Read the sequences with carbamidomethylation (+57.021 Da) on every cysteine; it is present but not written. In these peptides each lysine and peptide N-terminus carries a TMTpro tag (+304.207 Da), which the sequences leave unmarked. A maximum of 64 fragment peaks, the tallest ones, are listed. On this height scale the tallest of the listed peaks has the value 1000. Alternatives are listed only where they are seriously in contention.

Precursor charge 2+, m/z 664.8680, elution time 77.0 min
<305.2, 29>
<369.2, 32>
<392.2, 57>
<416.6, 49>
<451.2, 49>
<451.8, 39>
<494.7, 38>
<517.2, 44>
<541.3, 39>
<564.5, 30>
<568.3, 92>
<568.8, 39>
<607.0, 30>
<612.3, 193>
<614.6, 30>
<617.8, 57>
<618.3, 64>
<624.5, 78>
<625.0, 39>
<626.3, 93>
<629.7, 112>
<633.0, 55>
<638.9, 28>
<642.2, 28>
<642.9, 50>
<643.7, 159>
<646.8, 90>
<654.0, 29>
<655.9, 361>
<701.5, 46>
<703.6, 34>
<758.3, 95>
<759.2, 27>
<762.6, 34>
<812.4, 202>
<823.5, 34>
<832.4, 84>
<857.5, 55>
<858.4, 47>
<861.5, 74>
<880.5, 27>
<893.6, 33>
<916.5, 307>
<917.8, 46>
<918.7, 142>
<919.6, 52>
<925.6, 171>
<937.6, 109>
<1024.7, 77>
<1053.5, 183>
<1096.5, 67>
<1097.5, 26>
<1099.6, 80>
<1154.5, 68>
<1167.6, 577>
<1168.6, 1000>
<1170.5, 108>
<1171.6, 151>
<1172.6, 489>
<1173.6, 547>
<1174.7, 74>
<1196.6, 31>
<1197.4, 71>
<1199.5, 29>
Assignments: 655.9 is precursor-H2O^2; 812.4 is b4; 1053.5 is b6; 925.6 is b5; 937.6 is y7; 626.3 is b3; 832.4 is y6-H2O; 1154.5 is b7; 392.2 is b1; 517.2 is y4
What it could be:
1. SSFWLQTR, 0.98
Modifications: only the fixed ones | Molecular formula: C55[13C]7H94N14[15N]2O16 | Monoisotopic mass: 1327.7209 Da | Precursor error: +0.4 ppm | Matched intensity: 19% | Source protein: ABC-type organic anion transporter ABCA8B (Abca8b, Q8K440) | Residues: 438-445 | Species: Mus musculus | Observed mass: 1327.721 Da | Order not fixed by the main ion series: S2-F3

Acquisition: This one is from Mus musculus. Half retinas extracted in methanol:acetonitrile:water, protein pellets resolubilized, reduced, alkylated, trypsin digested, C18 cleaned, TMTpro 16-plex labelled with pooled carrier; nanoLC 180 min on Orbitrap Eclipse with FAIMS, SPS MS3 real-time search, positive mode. Conditions of this sample: material: retina; mixed conditions: nine mouse strains at 4, 12 and 18 months, both sexes, plus pooled carrier channel. Proteins were digested with trypsin. Fragmentation: CID; instrument: Orbitrap Eclipse. Low-resolution MS/MS; allow 0.5 m/z on fragment masses.